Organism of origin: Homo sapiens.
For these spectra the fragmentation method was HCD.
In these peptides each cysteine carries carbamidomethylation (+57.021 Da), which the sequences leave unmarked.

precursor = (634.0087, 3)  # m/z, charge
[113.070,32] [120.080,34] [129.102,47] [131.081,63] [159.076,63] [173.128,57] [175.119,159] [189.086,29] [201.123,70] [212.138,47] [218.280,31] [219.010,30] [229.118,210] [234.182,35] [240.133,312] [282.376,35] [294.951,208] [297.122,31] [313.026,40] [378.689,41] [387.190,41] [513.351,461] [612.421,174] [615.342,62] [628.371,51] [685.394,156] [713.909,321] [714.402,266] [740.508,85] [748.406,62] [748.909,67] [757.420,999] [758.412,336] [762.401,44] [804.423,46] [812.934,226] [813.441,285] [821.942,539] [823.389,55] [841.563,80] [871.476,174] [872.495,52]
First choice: GTVESGNGEDLTKVPLKR
Reliability: 99%
Explained intensity: 75% | From protein: Lariat debranching enzyme (DBR1, Q9UK59) | Residues: 495-512 | Neutral mass: 1899.004 Da | Order not shown by the fragments: G1-T2, G8-L11, P15-K17
Fragment ions:
131.081	a(2)
159.076	b(2)
173.128	int(TV-CO)
175.119	y(1)
201.123	int(TV)
229.118	int(VE)
240.133	b(3)-H2O
387.190	b(4)
513.351	y(4)
612.421	y(5)
628.371	y(11)++
685.394	y(12)++
713.909	y(13)++
740.508	y(6)
748.909	y(14)-NH3++
757.420	y(14)++
812.934	y(15)-H2O++
813.441	y(15)-H2O++ isotope
821.942	y(15)++
841.563	y(7)
871.476	y(16)++